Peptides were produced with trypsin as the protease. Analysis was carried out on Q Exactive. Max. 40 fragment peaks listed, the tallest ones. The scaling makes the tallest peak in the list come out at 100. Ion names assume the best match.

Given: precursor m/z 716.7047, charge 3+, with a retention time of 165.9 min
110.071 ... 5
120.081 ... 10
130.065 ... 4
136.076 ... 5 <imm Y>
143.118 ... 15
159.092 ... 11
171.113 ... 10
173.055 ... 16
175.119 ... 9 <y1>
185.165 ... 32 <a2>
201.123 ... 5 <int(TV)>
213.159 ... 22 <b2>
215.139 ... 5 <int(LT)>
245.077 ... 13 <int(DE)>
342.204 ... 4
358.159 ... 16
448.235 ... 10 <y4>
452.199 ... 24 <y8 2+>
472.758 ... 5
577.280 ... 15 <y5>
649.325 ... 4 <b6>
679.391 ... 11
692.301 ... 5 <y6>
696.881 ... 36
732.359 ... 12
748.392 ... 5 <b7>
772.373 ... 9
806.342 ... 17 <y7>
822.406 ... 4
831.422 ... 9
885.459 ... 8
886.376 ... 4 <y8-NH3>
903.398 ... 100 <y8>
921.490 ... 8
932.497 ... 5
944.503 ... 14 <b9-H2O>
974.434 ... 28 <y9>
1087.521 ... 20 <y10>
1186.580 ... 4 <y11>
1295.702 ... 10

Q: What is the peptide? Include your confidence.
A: LVSEGYVLTVLAPNDEAMAR (firm, 99%)

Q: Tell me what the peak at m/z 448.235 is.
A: For m/z 448.235, the assignment is y4: the last 4 residues (AMAR), charge 1+.

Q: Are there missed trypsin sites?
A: Missed cleavages: none.

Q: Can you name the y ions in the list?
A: y1, y4, y5, y6, y7, y8, y9, y10 and y11.